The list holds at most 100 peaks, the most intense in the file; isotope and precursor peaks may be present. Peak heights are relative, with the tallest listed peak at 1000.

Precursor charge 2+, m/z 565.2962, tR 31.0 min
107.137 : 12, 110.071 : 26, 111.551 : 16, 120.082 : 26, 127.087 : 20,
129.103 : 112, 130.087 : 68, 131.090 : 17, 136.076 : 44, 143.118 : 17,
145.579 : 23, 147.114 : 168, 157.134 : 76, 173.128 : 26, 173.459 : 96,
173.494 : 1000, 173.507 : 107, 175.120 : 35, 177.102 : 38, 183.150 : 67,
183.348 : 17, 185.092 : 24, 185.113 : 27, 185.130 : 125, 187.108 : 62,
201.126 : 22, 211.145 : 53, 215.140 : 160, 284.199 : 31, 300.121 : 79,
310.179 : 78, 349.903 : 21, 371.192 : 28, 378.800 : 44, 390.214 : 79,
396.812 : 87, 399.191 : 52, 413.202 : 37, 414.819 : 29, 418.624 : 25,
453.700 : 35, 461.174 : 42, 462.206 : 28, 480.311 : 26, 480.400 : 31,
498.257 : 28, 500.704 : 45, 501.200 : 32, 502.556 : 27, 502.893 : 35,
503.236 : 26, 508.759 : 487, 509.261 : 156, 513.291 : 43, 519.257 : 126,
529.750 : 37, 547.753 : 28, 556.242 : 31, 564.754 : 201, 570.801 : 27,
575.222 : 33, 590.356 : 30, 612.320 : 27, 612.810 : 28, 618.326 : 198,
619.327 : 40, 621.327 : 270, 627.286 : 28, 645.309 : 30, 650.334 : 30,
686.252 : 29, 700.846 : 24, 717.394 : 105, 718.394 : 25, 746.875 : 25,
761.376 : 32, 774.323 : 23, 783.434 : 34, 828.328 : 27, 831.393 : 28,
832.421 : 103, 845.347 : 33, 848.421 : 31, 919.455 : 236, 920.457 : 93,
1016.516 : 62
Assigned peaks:
175.120 → y1
183.150 → a2
211.145 → b2
300.121 → int(PSD)
390.214 → y4
399.191 → int(PSDV)
413.202 → b4
498.257 → int(PSDVV)
508.759 → y10++
509.261 → y10++ 13C
519.257 → y5
618.326 → y6
619.327 → y6 13C
717.394 → y7
718.394 → y7 13C
832.421 → y8
919.455 → y9
920.457 → y9 13C
1016.516 → y10
ID: LPSDVVEGSAR
How sure: 0.99
Alternatives: n/a
Calculated mass: 1128.5775 Da
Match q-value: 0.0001

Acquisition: Derived from Sus scrofa. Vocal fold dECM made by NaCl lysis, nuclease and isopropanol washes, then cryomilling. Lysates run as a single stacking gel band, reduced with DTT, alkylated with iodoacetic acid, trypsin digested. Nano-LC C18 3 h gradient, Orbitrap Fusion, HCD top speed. The proteins were cleaved with trypsin. Instrument of acquisition: Orbitrap Fusion.